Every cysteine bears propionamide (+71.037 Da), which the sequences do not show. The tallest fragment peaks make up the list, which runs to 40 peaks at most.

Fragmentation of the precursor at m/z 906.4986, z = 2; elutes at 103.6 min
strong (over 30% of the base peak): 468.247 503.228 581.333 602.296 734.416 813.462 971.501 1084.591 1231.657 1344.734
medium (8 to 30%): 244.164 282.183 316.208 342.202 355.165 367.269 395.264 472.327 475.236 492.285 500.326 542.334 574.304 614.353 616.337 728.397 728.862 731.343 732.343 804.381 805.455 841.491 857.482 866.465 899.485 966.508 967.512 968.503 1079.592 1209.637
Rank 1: N(deam)APAIIFIDELDAIAPK
Est. probability: 0.98
Elemental formula: C84H134N18O26
Calculated monoisotopic mass: 1810.9717 Da
Mass error: +6.1 ppm
Explained intensity: 57%
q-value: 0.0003
Precursor neutral mass: 1810.983 Da
Residues whose order the peaks leave open: N1-A2, P3-A4, D9-L11, D12-A15, P16-K17
Assigned peaks:
| m/z | ion |
|---|---|
| 244.164 | y2 |
| 282.183 | internal PAI |
| 355.165 | b4 |
| 395.264 | internal PAII |
| 468.247 | b5 |
| 542.334 | internal PAIIF |
| 581.333 | b6 |
| 614.353 | y6 |
| 616.337 | y11 2+ |
| 728.397 | b7 |
| 813.462 | y15 2+ |
| 841.491 | b8 |
| 971.501 | y9 |
| 1084.591 | y10 |
| 1231.657 | y11 |
| 1344.734 | y12 |

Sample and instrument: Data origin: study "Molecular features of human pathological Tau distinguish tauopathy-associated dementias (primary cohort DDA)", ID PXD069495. The biological material was derived from Homo sapiens. Experimental condition: material: cerebral cortex; clinical group: Alzheimer disease; extract: sarkosyl-insoluble fraction. Digest: trypsin. Instrument: timsTOF Pro.